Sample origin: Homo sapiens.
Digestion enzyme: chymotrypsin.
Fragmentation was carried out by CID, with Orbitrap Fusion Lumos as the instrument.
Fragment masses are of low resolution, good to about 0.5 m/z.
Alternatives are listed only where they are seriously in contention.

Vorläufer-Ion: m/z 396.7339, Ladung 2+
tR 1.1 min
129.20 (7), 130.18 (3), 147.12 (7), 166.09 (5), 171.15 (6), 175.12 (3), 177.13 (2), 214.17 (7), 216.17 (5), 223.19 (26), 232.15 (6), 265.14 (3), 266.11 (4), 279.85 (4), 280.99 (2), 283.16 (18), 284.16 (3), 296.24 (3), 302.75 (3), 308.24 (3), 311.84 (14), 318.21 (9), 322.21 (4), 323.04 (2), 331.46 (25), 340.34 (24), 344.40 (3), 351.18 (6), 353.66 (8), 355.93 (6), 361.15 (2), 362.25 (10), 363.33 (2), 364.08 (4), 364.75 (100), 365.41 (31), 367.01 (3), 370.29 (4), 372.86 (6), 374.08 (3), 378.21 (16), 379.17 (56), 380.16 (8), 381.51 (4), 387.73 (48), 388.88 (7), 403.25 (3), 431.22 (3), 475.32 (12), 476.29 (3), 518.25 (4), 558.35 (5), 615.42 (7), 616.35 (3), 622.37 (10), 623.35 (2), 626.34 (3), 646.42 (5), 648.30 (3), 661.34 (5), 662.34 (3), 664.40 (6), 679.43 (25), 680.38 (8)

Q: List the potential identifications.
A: IGM[Oxidation]ISKK
Confidence in the match: confident
Not ruled out: none found

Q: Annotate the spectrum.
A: y1 = 147.12, y3 = 362.25, y4 = 475.32, y5 = 622.37, y5²⁺ = 311.84, y6 = 679.43, y6²⁺ = 340.34, b2 = 171.15, b3 = 318.21, b4 = 431.22, b5 = 518.25, b6 = 646.42, y6-H2O = 661.34, precursor-H2O²⁺ = 387.73, y3 iso1 = 363.33, y4 iso1 = 476.29, y5 iso1 = 623.35, y6 iso1 = 680.38

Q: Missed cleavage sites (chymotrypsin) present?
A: Missed cleavages: none.

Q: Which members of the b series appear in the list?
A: b2, b3, b4, b5 and b6.

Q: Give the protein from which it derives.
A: CUGBP Elav-like family member 1 (CELF1, Q92879), residues 112 to 118.

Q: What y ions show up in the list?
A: y1, y3, y4, y5 and y6.